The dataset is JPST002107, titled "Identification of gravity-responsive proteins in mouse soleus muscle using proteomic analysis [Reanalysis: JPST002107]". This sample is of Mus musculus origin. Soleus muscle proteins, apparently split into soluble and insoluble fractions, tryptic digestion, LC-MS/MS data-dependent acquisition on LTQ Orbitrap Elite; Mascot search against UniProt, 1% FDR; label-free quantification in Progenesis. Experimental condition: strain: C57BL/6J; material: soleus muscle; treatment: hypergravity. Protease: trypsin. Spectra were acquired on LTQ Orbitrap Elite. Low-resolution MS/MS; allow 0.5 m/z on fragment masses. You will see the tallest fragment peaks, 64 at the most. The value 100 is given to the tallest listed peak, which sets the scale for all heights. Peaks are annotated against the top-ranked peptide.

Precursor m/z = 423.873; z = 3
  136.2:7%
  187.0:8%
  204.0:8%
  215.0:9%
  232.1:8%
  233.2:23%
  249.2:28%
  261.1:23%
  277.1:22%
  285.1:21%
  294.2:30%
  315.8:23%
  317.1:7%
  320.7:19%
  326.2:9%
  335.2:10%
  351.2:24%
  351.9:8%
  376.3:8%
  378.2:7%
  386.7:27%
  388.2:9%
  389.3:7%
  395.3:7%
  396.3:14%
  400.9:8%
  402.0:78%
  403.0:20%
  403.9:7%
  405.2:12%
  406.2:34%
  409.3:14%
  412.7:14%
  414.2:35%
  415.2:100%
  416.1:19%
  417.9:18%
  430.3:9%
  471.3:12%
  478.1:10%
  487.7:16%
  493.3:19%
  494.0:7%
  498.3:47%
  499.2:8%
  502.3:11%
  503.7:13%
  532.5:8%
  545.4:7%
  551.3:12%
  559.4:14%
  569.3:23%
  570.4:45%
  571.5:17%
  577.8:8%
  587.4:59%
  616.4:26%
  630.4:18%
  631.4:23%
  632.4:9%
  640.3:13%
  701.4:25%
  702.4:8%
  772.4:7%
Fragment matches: y2 +C[+57.0215]R at 335.2, y3 +Y at 498.3, y4 +A at 569.3, y5 +A at 640.3, y5++ at 320.7, y8++ +KFA at 494.0, b5 at 559.4, b6 +A at 630.4, b6++ at 315.8, b7 +A at 701.4, b7++ at 351.2, b8 +A at 772.4, b8++ at 386.7, y4-H2O at 551.3, b4-NH3 at 395.3, Y immonium at 136.2, y3 M+1 at 499.2, b7 M+1 at 702.4
Leading candidate: EAT[-18.0106]KFAAAYC[+57.0215]R 65% or E[-18.0106]ATKFAAAYC[+57.0215]R 20% or something else 15%
Neutral mass: 1268.597 Da